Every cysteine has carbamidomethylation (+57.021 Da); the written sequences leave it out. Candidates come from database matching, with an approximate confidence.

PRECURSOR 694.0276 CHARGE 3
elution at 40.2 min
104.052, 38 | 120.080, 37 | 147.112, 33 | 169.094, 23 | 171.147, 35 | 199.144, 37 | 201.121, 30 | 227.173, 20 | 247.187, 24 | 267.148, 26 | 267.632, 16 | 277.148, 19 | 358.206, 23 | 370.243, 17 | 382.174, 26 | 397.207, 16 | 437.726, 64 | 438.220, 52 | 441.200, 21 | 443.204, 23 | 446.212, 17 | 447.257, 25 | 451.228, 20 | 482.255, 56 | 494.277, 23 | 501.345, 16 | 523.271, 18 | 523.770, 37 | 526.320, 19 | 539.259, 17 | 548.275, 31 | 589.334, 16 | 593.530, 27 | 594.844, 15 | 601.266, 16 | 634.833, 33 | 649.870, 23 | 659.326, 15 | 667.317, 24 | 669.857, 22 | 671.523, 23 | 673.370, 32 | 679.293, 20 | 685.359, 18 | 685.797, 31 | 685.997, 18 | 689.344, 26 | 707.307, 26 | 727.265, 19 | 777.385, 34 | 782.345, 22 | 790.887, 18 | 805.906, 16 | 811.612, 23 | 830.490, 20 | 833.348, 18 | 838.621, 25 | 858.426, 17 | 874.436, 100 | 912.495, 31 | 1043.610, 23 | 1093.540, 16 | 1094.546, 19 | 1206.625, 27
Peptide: FFSPLQK[Carbamyl]AMLPPNSFQGK
Certainty: 0.20
Alternatives: [Carbamyl]-FFSPLQKAMLPPNSFQGK (0.10)
Fragment matches (top candidate): 147.11 -> y1, 777.39 -> y7, 874.44 -> y8, 437.73 -> y8^2, 382.17 -> b3, 1093.54 -> b9, 1206.63 -> b10, 548.28 -> y5-18, 267.15 -> a2, 104.05 -> imm M, 120.08 -> imm F, 1094.55 -> b9 isotope

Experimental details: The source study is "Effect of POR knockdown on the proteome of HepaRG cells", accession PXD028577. The sample under study is from Homo sapiens. Cells lysed in 8 M urea, reduced with DTT, alkylated with IAA, trypsin digested, desalted on C18. LC-MS/MS on 1290 HPLC with 6550 iFunnel QTOF, peptide mapping column, 60 min gradient, data-dependent acquisition. Experimental condition: strain: HepaRG; material: differentiated HepaRG cells; genotype: vector control. The proteins had been digested by trypsin. Spectra from 6550 iFunnel Q-TOF LC/MS.